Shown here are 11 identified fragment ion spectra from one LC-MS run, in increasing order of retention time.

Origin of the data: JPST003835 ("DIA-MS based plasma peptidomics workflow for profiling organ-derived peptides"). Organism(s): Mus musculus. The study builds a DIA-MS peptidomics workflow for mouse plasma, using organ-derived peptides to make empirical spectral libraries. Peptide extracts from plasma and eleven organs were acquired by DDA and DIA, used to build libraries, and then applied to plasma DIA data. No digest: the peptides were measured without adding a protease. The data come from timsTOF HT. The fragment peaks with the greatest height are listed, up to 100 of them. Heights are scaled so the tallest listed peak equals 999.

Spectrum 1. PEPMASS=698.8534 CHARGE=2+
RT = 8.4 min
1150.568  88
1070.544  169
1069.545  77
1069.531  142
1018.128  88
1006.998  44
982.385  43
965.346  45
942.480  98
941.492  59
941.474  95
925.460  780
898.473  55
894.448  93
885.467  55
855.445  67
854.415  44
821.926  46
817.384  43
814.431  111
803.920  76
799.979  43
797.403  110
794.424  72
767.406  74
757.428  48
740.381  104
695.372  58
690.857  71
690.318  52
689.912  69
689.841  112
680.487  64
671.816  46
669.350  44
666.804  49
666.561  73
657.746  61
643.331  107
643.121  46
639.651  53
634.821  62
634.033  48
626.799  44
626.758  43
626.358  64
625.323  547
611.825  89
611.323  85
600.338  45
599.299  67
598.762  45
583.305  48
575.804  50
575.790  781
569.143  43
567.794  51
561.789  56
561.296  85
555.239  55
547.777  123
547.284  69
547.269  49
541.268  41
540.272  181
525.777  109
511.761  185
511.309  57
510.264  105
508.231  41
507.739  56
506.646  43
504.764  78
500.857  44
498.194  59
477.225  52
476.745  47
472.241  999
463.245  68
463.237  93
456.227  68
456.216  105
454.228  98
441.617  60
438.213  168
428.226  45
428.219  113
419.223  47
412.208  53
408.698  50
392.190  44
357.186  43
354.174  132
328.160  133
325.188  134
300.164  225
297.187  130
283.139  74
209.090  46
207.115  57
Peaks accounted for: 472.241 is y5; 941.474 is y11; 1069.545 is y13 +GA; 599.299 is y15^2 +GA; 634.821 is y16^2 +A; 328.160 is b5; 456.216 is b7 +GA; 740.381 is b10 +GAR; 797.403 is b11 +G; 854.415 is b12 +G; 925.460 is b13 +A; 463.237 is b13^2; 511.761 is b14^2 +P; 547.284 is b15^2 +A; 1150.568 is b16 +G; 575.790 is b16^2; 625.323 is b17^2 +V; 454.228 is y5-H2O; 561.789 is y14-H2O^2; 438.213 is b7-H2O; 300.164 is a5; 428.226 is a7; 689.841 is precursor-H2O^2; 283.139 is GGAP internal; 325.188 is PAGV internal; 942.480 is y11 isotope
Best hit: AGAGAGAGARGGAPAGVE
Estimated confidence: very strong
Competing matches: n/a
Mods: none
Mass error: +4.8 ppm
Protein match: Mitochondrial carrier homolog 1 (Mtch1, Q791T5)
Organism: Mus musculus

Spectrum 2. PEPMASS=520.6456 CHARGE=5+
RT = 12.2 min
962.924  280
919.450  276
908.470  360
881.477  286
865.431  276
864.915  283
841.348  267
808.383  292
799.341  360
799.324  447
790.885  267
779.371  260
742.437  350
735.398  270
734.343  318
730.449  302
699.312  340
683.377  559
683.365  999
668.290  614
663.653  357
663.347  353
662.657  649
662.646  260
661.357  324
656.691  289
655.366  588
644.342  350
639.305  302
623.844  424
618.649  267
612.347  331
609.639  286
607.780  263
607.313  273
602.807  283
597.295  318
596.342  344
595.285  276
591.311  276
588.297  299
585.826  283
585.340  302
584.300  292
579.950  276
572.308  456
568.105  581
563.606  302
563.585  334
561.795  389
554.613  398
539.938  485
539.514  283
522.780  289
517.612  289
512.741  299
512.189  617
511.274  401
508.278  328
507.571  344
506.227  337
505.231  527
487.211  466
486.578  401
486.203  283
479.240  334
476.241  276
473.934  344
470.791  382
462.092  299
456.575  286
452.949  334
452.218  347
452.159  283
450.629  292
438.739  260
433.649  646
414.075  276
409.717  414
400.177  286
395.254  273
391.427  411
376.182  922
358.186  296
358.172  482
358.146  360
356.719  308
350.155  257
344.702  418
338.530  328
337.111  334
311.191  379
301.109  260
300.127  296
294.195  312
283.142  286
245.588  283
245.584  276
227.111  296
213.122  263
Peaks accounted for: 376.182 is y3 +NDK; 505.231 is y4 +E; 668.290 is y5 +Y; 799.324 is y6 +M; 790.885 is y13^2; 919.450 is y15^2 +EQ; 358.146 is b3 +WGN; 486.203 is b4 +Q; 865.431 is b14^2; 358.172 is y3-H2O; 487.211 is y4-H2O; 808.383 is b13-NH3^2
Best hit: WGNQEFEQSKRKNPAMYENDK
Estimated confidence: strong
Competing matches: n/a
Mods: none
Mass error: -0.2 ppm
Protein match: Cytochrome b-c1 complex subunit 8 (Uqcrq, Q9CQ69)
Organism: Mus musculus

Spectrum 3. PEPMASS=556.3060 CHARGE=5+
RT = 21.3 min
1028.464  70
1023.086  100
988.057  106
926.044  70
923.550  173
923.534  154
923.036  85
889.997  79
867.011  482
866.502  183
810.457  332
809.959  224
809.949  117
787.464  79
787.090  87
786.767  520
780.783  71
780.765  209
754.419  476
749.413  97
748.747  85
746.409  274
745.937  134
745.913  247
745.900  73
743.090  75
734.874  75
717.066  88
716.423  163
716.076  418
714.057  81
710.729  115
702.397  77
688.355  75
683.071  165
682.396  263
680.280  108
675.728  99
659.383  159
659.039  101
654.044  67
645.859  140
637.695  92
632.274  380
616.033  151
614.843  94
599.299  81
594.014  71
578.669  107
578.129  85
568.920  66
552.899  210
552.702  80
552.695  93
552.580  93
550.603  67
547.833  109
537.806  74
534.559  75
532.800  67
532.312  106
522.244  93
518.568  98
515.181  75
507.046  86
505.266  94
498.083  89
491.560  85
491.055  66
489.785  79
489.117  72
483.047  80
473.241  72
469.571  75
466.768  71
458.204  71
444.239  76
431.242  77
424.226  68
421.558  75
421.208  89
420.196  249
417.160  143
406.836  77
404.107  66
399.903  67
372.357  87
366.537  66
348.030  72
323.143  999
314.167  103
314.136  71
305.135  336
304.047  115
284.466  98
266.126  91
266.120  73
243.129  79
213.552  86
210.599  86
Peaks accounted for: 645.859 is y10^2; 702.397 is y11^2 +L; 745.913 is y12^2 +S; 809.959 is y13^2 +K; 866.502 is y14^2 +I; 923.036 is y15^2 +I; 1023.086 is y17^2 +AE; 682.396 is y17^3; 716.076 is y18^3 +T; 754.419 is y19^3 +D; 786.767 is y20^3 +P; 266.126 is b2 +HQ; 323.143 is b3 +G; 420.196 is b4 +P; 210.599 is b4^2; 632.274 is b6 +PD; 305.135 is b3-H2O; 458.204 is b9-H2O^2; 1028.464 is b10-H2O; 552.702 is precursor-H2O^5; 552.899 is precursor-NH3^5; 314.136 is PDT internal; 314.167 is AEI internal; 417.160 is DTAE internal; 746.409 is y12^2 isotope; 810.457 is y13^2 isotope; 923.534 is y15^2 isotope
Best hit: HQGPPDTAEIIKSLPQKYRRKPMS
Estimated confidence: very strong
Competing matches: n/a
Mods: none
Mass error: +4.7 ppm

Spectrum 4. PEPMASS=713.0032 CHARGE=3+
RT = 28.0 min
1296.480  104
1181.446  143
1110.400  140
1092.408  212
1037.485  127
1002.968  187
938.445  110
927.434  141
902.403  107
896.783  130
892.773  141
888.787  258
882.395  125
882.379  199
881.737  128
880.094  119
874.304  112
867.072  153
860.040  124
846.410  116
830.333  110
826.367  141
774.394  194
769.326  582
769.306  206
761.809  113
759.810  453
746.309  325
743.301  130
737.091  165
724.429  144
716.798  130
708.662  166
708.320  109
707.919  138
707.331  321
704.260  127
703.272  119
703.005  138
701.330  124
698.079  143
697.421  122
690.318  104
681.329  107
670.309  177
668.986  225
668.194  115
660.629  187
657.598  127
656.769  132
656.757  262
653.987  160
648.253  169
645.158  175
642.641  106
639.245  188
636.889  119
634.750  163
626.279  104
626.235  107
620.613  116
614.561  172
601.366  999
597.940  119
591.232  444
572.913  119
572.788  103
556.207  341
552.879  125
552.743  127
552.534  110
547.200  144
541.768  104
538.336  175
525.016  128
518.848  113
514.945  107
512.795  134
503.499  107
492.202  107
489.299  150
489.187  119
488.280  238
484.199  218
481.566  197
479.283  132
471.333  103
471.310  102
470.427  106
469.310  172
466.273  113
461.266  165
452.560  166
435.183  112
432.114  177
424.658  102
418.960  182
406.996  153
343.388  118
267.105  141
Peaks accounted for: 488.280 is y4; 601.366 is y5 +L; 267.105 is b2 +EH; 424.658 is b7^2; 1110.400 is b9 +FD; 1181.446 is b10 +A; 591.232 is b10^2; 648.253 is b11^2 +N; 882.379 is b15^2; 1002.968 is b17^2 +KI; 697.421 is y6-NH3; 927.434 is y16-NH3^2; 489.187 is b8-H2O^2; 1092.408 is b9-H2O; 639.245 is b11-H2O^2; 703.272 is b12-H2O^2; 759.810 is b13-H2O^2; 707.331 is precursor-NH3^3; 469.310 is LLNK internal
Best hit: EHVDHDDFDANQLLNKIN
Estimated confidence: very strong
Competing matches: n/a
Mods: none
Mass error: +0.3 ppm
Protein match: Disabled homolog 2 (Dab2, P98078)
Organism: Mus musculus

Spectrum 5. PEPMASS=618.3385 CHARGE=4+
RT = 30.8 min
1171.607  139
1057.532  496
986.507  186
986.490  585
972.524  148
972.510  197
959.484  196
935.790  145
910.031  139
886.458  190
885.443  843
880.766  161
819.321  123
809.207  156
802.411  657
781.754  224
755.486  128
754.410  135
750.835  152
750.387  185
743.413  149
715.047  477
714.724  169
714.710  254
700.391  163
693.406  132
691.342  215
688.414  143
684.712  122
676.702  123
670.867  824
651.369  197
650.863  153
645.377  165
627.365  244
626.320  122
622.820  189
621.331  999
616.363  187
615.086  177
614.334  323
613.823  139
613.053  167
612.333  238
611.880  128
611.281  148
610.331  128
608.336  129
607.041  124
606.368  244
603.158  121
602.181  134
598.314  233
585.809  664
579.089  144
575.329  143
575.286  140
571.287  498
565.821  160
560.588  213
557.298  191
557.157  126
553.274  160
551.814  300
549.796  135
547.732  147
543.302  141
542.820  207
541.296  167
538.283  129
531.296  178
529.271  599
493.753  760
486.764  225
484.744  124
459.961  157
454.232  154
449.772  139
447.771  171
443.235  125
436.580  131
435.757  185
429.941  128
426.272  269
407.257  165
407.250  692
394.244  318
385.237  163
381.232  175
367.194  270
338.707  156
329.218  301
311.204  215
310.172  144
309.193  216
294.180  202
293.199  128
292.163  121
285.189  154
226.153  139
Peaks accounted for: 310.172 is y2 +YK; 367.194 is y3 +G; 571.287 is y5 +GF; 885.443 is y8 +GEK; 443.235 is y8^2; 986.490 is y9 +T; 493.753 is y9^2; 1057.532 is y10 +A; 529.271 is y10^2; 585.809 is y11^2 +L; 621.331 is y12^2 +A; 670.867 is y13^2 +V; 714.710 is y20^3; 1171.607 is y22^2 +TV; 329.218 is b3 +KTV; 426.272 is b4 +P; 565.821 is b10^2; 650.863 is b12^2 +VA; 292.163 is y2-H2O; 484.744 is y9-H2O^2; 612.333 is y12-H2O^2; 311.204 is b3-H2O; 557.298 is b10-NH3^2; 541.296 is PKTVD internal; 651.369 is b12^2 isotope; 715.047 is y20^3 isotope
Best hit: KTVPKTVDNFVALATGEKGFGYK
Estimated confidence: very strong
Competing matches: n/a
Mods: none
Mass error: -0.8 ppm
Protein match: Peptidyl-prolyl cis-trans isomerase B (Ppib, P24369)
Organism: Mus musculus

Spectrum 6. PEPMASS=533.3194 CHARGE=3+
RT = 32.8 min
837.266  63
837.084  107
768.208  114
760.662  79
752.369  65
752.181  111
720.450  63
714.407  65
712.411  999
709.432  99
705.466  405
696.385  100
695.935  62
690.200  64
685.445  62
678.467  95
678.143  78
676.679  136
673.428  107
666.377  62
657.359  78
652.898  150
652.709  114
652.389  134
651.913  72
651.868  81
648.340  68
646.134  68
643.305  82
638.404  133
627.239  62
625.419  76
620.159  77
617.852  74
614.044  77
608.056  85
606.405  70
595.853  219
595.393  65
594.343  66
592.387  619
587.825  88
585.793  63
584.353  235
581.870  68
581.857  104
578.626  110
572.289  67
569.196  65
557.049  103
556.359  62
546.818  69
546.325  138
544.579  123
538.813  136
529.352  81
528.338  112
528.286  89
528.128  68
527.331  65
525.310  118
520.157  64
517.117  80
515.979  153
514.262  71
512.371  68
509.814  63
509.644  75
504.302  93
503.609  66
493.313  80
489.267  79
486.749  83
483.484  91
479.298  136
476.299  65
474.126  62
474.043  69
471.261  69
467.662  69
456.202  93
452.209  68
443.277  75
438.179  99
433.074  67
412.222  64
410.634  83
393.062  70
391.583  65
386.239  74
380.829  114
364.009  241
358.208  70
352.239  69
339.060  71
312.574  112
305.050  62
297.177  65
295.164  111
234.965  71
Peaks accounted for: 295.164 is y2 +LY; 471.261 is b4; 584.353 is b5 +L; 712.411 is b6 +Q; 546.325 is b10^2; 595.853 is b11^2 +V; 652.389 is b12^2 +L; 556.359 is a5
Best hit: NSRLLQPPKGVLLY
Estimated confidence: strong
Competing matches: n/a
Mods: none
Mass error: +0.8 ppm
Protein match: Outer mitochondrial transmembrane helix translocase (Atad1, Q9D5T0)
Organism: Mus musculus

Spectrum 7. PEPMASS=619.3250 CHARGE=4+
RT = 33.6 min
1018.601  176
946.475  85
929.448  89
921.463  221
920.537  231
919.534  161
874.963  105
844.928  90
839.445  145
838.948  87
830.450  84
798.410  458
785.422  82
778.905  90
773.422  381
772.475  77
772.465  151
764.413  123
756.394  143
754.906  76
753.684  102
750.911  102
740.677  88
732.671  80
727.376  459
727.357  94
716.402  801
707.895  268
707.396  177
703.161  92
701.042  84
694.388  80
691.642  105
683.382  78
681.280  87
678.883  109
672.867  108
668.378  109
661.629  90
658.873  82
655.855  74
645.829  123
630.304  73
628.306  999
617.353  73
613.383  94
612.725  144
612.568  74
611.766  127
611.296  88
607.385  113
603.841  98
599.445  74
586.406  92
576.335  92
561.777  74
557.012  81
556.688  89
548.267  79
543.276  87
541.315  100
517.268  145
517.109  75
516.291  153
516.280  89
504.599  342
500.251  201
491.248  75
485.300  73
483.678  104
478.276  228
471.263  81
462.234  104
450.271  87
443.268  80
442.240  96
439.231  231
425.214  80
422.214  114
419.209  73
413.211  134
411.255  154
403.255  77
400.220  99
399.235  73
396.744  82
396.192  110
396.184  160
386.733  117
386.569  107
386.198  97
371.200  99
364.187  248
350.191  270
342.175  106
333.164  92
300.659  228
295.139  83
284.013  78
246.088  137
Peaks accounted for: 586.406 is y5; 772.465 is y7 +DA; 386.733 is y7^2; 919.534 is y8 +F; 1018.601 is y9 +V; 617.353 is y11^2 +NT; 716.402 is y13^2 +PT; 773.422 is y14^2 +N; 838.948 is y15^2 +M; 386.198 is b4; 500.251 is b5 +N; 628.306 is b6 +Q; 727.376 is b7 +V; 364.187 is b7^2; 798.410 is b8 +A; 929.448 is b9 +M; 658.873 is y12-H2O^2; 707.396 is y13-H2O^2; 707.895 is y13-NH3^2; 764.413 is y14-H2O^2; 561.777 is b11-H2O^2; 342.175 is NQV internal; 413.211 is NQVA internal; 442.240 is AKNQ internal; 462.234 is NTVF internal; 839.445 is y15^2 isotope
Best hit: DAAKNQVAMNPTNTVFDAKRLIG
Estimated confidence: very strong
Competing matches: n/a
Mods: none
Mass error: -1.6 ppm
Protein match: Heat shock cognate 71 kDa protein (Hspa8, P63017)
Organism: Mus musculus

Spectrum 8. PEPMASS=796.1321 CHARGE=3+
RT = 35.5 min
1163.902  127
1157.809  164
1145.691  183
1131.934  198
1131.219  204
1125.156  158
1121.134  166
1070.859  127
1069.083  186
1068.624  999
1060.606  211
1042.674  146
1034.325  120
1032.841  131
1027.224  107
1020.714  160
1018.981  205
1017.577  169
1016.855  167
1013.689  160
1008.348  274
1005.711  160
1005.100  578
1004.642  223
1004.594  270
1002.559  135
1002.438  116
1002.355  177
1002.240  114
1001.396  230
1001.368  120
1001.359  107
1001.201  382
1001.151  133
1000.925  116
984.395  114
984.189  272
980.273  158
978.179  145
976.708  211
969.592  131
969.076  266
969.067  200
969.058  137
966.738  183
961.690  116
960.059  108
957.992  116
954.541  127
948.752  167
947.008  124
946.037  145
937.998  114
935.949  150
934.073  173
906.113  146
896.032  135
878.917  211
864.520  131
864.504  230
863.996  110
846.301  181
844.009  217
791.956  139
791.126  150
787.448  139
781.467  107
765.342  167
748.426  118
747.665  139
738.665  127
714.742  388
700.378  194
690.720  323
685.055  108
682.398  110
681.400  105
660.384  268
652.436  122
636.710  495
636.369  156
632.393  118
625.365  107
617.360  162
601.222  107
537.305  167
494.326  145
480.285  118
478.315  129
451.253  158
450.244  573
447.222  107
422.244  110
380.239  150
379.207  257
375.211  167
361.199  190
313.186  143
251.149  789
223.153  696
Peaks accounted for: 480.285 is y4; 537.305 is y5 +G; 700.378 is y6 +Y; 863.996 is y15^2; 969.076 is y17^2 +PL; 1004.594 is y18^2 +A; 1068.624 is y19^2 +Q; 1125.156 is y20^2 +I; 251.149 is b2 +HI; 379.207 is b3 +Q; 450.244 is b4 +A; 660.384 is b6 +PL; 844.009 is b15^2; 960.059 is y17-H2O^2; 361.199 is b3-H2O; 954.541 is b9-NH3; 223.153 is a2; 632.393 is a6; 313.186 is IQA internal; 1005.100 is y18^2 isotope
Best hit: HIQAPLPLTLVRPHIYGYAVK
Estimated confidence: strong
Competing matches: n/a
Mods: none
Mass error: +2.5 ppm

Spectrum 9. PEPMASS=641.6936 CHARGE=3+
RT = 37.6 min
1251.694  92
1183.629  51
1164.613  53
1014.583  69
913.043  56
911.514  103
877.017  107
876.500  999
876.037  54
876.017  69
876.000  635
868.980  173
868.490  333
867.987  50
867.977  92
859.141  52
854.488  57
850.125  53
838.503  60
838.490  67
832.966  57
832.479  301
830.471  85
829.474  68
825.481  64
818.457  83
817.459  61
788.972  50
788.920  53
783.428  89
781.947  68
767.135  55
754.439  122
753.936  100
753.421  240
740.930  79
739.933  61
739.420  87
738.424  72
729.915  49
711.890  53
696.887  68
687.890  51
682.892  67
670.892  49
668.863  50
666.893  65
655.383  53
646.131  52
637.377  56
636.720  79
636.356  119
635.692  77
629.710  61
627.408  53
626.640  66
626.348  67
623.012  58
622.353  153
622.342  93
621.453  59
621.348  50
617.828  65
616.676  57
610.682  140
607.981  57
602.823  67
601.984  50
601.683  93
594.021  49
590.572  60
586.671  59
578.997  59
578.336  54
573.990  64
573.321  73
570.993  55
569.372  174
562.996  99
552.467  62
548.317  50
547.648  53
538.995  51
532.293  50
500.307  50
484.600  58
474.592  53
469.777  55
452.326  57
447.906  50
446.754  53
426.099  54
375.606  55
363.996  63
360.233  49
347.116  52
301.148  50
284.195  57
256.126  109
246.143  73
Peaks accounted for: 246.143 is y3 +GLG; 569.372 is y6 +PLI; 1251.694 is y12; 626.348 is y12^2; 682.892 is y13^2 +L; 739.420 is y14^2 +L; 788.972 is y15^2 +V; 832.479 is y16^2 +S; 876.000 is y17^2 +S; 911.514 is y18^2 +A; 867.987 is b17^2; 617.828 is y12-NH3^2; 446.754 is b9-H2O^2; 668.863 is b13-H2O^2; 830.471 is b16-H2O^2; 635.692 is precursor-H2O^3; 876.500 is y17^2 isotope
Best hit: TASSVLLHTGQKMPLIGLG
Estimated confidence: very strong
Competing matches: n/a
Mods: none
Mass error: -3.6 ppm

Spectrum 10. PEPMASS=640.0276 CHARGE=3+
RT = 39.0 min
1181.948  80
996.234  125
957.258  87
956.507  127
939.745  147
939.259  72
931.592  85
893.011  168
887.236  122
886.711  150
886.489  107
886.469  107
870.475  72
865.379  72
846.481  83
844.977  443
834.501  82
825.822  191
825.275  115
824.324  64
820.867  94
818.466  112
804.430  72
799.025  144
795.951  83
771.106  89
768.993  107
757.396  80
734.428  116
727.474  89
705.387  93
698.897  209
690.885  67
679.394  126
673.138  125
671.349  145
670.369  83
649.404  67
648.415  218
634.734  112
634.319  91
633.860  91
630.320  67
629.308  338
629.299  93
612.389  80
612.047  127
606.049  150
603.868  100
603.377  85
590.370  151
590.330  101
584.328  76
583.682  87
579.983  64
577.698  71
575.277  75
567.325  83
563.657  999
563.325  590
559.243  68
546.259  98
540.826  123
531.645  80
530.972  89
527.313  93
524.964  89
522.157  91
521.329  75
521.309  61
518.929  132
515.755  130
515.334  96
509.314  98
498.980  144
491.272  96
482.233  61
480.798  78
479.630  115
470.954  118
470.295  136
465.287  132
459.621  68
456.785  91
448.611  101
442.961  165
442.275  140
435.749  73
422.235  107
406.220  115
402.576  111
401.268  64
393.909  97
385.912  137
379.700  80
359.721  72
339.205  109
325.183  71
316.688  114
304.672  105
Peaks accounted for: 482.233 is y4; 629.308 is y5 +F; 757.396 is y6 +K; 870.475 is y7 +I; 435.749 is y7^2; 584.328 is y10^2 +SPL; 633.860 is y11^2 +V; 795.951 is y14^2 +PVQ; 530.972 is y14^3; 563.325 is y15^3 +P; 563.657 is y15^3 isotope
Best hit: MVPPVQVSPLIKFGRYS
Estimated confidence: strong
Competing matches: n/a
Mods: none
Mass error: +3.3 ppm
Protein match: ATP synthase F(0) complex subunit e, mitochondrial (Atp5me, Q06185)
Organism: Mus musculus

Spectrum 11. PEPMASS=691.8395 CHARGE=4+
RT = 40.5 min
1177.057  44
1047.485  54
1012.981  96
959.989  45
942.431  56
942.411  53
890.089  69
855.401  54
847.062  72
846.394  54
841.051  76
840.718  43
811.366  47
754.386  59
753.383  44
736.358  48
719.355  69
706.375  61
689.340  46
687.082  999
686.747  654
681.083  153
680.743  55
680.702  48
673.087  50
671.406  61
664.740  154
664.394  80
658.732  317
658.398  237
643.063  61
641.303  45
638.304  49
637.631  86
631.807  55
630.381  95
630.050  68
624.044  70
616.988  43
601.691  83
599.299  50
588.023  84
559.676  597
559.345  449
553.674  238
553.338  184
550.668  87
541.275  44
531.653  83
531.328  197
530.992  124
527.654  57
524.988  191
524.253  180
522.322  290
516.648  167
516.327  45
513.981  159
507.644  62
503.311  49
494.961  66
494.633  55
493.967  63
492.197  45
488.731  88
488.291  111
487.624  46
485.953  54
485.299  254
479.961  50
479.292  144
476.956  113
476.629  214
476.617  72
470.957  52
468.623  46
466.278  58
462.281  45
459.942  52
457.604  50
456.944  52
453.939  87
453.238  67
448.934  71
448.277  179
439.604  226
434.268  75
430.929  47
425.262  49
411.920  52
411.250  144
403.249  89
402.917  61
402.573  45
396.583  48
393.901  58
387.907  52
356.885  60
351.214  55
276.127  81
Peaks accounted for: 641.303 is y5; 855.401 is y7 +DV; 942.431 is y8 +S; 719.355 is b6; 488.731 is b8^2 +QE; 1047.485 is b9 +A; 524.253 is b9^2; 1012.981 is b18^2; 599.299 is b11-H2O^2
Best hit: PIQWGHQEAPAKFNFASDVIDHWA
Estimated confidence: strong
Competing matches: n/a
Mods: none
Mass error: +3.4 ppm
Protein match: Acyl-coenzyme A synthetase ACSM2, mitochondrial (Acsm2, Q8K0L3)
Organism: Mus musculus